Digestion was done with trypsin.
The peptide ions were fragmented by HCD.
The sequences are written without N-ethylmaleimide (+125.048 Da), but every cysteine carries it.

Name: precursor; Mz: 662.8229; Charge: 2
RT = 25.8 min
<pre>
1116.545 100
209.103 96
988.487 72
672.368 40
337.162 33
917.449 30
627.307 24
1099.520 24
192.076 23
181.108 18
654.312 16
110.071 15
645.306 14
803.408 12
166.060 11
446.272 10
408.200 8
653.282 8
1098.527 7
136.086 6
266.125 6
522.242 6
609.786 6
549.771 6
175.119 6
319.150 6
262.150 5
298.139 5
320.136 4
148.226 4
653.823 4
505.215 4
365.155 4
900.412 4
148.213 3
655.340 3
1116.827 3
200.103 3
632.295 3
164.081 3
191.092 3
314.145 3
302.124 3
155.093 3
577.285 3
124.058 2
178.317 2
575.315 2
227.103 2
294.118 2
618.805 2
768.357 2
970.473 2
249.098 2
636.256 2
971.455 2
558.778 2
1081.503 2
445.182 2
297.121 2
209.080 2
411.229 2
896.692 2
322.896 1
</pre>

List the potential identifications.
AHQANMPEAISR (confidence 99%)

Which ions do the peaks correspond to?
- y10, 1116.545
- b2, 209.103
- y9, 988.487
- y6, 672.368
- b3, 337.162
- y8, 917.449
- y11++, 627.307
- y10-NH3, 1099.520
- a2, 181.108
- precursor-NH3++, 654.312
- imm. H, 110.071
- y7, 803.408
- y4, 446.272
- b4, 408.200
- b6, 653.282
- y10-H2O, 1098.527
- internal HQ, 266.125
- b5, 522.242
- y10-H2O++, 549.771
- y1, 175.119
- b3-H2O, 319.150
- y2, 262.150
- internal PEA, 298.139
- b3-NH3, 320.136
- precursor-H2O++, 653.823
- b5-NH3, 505.215
- y6-NH3, 655.340
- internal QA, 200.103
- b2-H2O, 191.092
- internal QAN, 314.145
- y5, 575.315
- internal PE, 227.103
- y9-H2O, 970.473
- b6-NH3, 636.256
- y9-NH3, 971.455
- y10++, 558.778